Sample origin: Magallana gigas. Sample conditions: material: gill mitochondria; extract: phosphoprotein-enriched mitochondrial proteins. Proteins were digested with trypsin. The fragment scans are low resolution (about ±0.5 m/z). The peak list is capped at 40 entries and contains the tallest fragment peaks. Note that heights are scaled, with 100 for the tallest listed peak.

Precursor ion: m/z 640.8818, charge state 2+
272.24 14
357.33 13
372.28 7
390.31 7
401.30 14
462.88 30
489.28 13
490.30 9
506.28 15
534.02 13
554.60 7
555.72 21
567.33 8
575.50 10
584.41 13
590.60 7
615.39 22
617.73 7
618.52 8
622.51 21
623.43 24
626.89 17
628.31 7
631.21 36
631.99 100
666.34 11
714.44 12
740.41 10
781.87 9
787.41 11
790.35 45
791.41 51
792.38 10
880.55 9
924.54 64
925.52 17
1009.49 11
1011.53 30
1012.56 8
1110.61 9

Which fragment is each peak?
272.24,y2 +PR
401.30,y3 +E
615.39,y5 +TL
714.44,y6 +V
924.54,y8 +PI
462.88,y8²⁺
1011.53,y9 +S
506.28,y9²⁺
1110.61,y10 +V
357.33,b4
567.33,b6 +PI
666.34,b7 +V
880.55,b9 +TL
1009.49,b10 +E
631.99,precursor-H2O²⁺
925.52,y8 iso1
1012.56,y9 iso1

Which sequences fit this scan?
VAVSPIVTLEPR
ID confidence: secure, 99%